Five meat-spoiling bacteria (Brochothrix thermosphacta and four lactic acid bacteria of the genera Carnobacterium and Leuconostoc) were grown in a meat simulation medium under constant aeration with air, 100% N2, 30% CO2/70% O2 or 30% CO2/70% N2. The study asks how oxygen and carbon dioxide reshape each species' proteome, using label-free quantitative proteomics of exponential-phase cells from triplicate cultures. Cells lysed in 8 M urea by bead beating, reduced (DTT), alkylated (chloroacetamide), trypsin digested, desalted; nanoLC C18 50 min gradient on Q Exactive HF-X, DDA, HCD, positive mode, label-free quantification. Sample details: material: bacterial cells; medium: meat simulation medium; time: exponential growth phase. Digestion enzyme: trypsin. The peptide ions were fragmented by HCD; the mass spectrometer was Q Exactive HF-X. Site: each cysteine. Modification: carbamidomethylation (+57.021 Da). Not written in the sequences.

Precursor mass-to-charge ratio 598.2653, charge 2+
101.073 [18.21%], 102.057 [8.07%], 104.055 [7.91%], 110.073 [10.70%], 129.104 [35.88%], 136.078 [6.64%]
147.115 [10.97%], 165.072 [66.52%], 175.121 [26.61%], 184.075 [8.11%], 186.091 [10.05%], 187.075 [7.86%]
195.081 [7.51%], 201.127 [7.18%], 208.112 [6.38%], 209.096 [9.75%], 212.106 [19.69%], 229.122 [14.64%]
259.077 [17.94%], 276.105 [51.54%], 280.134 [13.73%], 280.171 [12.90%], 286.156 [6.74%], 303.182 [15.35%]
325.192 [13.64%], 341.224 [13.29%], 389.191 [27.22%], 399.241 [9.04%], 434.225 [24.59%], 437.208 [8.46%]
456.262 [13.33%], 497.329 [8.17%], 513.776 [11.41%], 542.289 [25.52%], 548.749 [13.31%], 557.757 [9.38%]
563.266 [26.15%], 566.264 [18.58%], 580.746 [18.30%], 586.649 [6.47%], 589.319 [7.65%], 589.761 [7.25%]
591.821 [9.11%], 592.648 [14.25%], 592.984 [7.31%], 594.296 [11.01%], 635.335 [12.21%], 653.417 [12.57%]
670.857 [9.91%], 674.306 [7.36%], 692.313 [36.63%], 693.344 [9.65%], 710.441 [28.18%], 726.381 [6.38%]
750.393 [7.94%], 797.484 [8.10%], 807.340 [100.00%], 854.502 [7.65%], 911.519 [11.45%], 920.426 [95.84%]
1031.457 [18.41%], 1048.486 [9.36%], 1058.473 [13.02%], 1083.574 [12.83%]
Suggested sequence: M(ox)QLDEEMQR
Assignment confidence: 99%
Runners-up: none in contention
PTMs: oxidation on M1 | Molecular formula: C46H78N14O19S2 | Precursor error: +12.7 ppm | Matched intensity: 51% | Backbone bonds with an ion: 8 of 8 | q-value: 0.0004
Peaks accounted for:
ion	m/z
y6	807.340
y7	920.426
b2	276.105
y5	692.313
b3	389.191
y1	175.121
y4	563.266
y3	434.225
b2-CH4SO	212.106
p-CH4SO 2+	566.264
y8-NH3	1031.457
immonium Q	101.073
b2-NH3	259.077
y2	303.182
internal-LD	229.122
b3-CH4SO	325.192
y8	1048.486
immonium E	102.057
immonium M	104.055
y5-H2O	674.306
internal-LD-CO	201.127
y2-NH3	286.156